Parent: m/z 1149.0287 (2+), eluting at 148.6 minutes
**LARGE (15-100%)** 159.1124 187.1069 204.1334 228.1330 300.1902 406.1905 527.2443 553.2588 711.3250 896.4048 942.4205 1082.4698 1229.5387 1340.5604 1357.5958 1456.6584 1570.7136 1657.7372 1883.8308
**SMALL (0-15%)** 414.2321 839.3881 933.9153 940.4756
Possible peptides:
1. SVLNPESNVQFGEGGAGTFSDGK (good, 90%)
Chemical formula: C98H149N27O37; Monoisotopic mass: 2296.0608 Da; Precursor mass error: -7.8 ppm; Explained intensity: 99%; Bond coverage: 15 of 22; Source protein: FAD-dependent protein C-terminal domain-containing protein (PP_1134, Q88NS1); Species: Pseudomonas putida; Measured neutral mass: 2296.043 Da; Stretches of unproven order: S1-V2, P5-E6, G12-E13, G15-A16, G17-T18, S20-D21, G22-K23
Matched peaks:
* 1082.4698 = y12
* 1883.8308 = y19
* 942.4205 = y19^2+
* 1229.5387 = y13
* 896.4048 = y10
* 1357.5958 = y14
* 187.1069 = b2
* 1340.5604 = y14-NH3
* 159.1124 = a2
* 1657.7372 = y17
* 711.3250 = y7
* 228.1330 = int(LN)
* 406.1905 = y4
* 1456.6584 = y15
* 300.1902 = b3
* 553.2588 = y5
* 204.1334 = y2
* 527.2443 = int(PESNV)
* 1570.7136 = y16
* 414.2321 = b4
* 839.3881 = y9
* 940.4756 = b9

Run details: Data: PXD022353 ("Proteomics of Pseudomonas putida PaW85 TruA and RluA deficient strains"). Taxon: Pseudomonas putida KT2440. Sample details: strain: PaW85 (KT2440 isogenic); material: whole cells; genotype: truA deletion; medium: M9 glucose + casamino acids; time: mid-log phase. Enzymatic digestion was performed using trypsin. Measurements were performed with LTQ Orbitrap XL as the instrument.